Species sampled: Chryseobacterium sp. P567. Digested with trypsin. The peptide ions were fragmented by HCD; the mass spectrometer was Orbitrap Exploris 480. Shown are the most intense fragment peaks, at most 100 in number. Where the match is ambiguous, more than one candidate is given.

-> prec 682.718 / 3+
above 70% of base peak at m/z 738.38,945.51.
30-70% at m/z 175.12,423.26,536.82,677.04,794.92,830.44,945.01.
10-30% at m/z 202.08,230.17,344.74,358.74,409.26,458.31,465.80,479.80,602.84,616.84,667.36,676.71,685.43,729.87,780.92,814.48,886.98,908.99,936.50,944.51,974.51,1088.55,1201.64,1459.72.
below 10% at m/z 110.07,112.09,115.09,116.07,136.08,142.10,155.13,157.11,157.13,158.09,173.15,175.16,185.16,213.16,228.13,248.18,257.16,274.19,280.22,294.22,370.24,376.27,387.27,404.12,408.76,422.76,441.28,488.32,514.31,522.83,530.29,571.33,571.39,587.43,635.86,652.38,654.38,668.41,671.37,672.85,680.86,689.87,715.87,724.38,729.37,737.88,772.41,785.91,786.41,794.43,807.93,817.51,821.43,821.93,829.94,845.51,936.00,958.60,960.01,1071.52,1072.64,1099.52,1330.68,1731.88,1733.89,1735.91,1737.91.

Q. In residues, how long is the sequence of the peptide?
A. Length: 13 residues.

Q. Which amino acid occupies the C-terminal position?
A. Arginine (R)

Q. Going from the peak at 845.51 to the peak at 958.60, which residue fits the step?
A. gap=113.09; residue=leucine or isoleucine (L/I); residue mass=113.08

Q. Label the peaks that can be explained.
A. [(175.12, "y1+ +R"), (274.19, "y2+ +V"), (387.27, "y3+ +L"), (458.31, "y4+ +A"), (571.39, "y5+ +I"), (685.43, "y6+ +N"), (814.48, "y7+ +E"), (974.51, "y8+ +C(+57.02)"), (1088.55, "y9+ +N"), (1201.64, "y10+ +L"), (1330.68, "y11+ +E"), (1459.72, "y12+ +E"), (587.43, "b1+ +(+229.16)-K(+229.16)"), (294.22, "b1++"), (358.74, "b2++ +E"), (845.51, "b3+ +E"), (423.26, "b3++"), (958.60, "b4+ +L"), (479.80, "b4++"), (1072.64, "b5+ +N"), (536.82, "b5++"), (616.84, "b6++ +C(+57.02)"), (738.38, "b8++ +EN"), (794.92, "b9++ +I"), (830.44, "b10++ +A"), (886.98, "b11++ +L"), (157.11, "y1-H2O+"), (158.09, "y1-NH3+"), (257.16, "y2-NH3+"), (370.24, "y3-NH3+"), (441.28, "y4-NH3+"), (668.41, "y6-NH3+"), (1071.52, "y9-NH3+"), (672.85, "b7-NH3++"), (729.37, "b8-H2O++"), (729.87, "b8-NH3++"), (785.91, "b9-H2O++"), (786.41, "b9-NH3++"), (821.43, "b10-H2O++"), (821.93, "b10-NH3++"), (817.51, "a3+"), (676.71, "prec-H2O+++"), (677.04, "prec-NH3+++"), (185.16, "int. LV-CO"), (213.16, "int. LV"), (228.13, "int. LN"), (404.12, "int. NC(+57.02)E"), (112.09, "immonium R-NH3"), (230.17, "intact tag")]

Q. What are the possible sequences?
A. (+229.16)-K(+229.16)EELNC(+57.02)ENIALVR (prob. 99%)

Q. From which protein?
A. oxoglutarate dehydrogenase (succinyl-transferring) (EU348_07545, A0A411DKZ5, Chryseobacterium indologenes), residues 832 to 844 (other genes whose proteins hold it: 2).

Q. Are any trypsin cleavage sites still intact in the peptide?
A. Count: 1. Location: after K1.